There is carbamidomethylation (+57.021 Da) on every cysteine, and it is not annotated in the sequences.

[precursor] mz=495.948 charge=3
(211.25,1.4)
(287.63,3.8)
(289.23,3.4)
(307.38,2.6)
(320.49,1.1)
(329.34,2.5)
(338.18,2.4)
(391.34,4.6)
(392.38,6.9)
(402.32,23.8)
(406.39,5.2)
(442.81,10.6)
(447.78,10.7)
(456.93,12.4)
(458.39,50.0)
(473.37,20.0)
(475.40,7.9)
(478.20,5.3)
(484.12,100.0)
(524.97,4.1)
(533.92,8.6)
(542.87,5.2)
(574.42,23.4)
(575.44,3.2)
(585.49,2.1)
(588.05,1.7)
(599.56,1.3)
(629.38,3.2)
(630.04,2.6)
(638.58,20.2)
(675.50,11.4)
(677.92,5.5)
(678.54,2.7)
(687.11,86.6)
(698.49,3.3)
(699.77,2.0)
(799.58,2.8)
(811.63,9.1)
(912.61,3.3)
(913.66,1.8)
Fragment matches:
- y(2), 289.23
- y(3), 402.32
- y(4), 473.37
- y(5), 574.42
- y(6), 675.50
- y(11)²⁺, 638.58
- y(12)²⁺, 687.11
- y(12)³⁺, 458.39
- b(2), 211.25
- b(6), 698.49
- b(7), 811.63
- b(7)²⁺, 406.39
- b(8), 912.61
- b(8)²⁺, 456.93
- b(10)²⁺, 542.87
- y(6)-H2O²⁺, 329.34
- y(12)-H2O²⁺, 677.92
- b(8)-H2O²⁺, 447.78
- b(10)-H2O²⁺, 533.92
- y(5) isotope, 575.44
- b(8) isotope, 913.66
Possible identities:
  IPTKEEITTAINR: 99%
PTMs: none; Elemental formula: C64H112N18O22; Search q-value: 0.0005; From protein: 5-methyltetrahydropteroyltriglutamate--homocysteine methyltransferase (metE, A6QE38); Protein positions: 687-699; Precursor neutral mass: 1484.822 Da; Residues the ladder does not order: T3-E6, N12-R13

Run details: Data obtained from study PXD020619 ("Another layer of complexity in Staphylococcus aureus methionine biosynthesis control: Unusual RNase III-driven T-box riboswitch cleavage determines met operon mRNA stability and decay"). The sample derives from Staphylococcus aureus subsp. aureus str. Newman. The sample: strain: Newman; material: cells; medium: chemically defined medium without methionine; treatment: methionine addition after methionine deprivation; dose: 10 mM methionine. The digest was prepared with trypsin. Fragment tolerance: 0.5 m/z.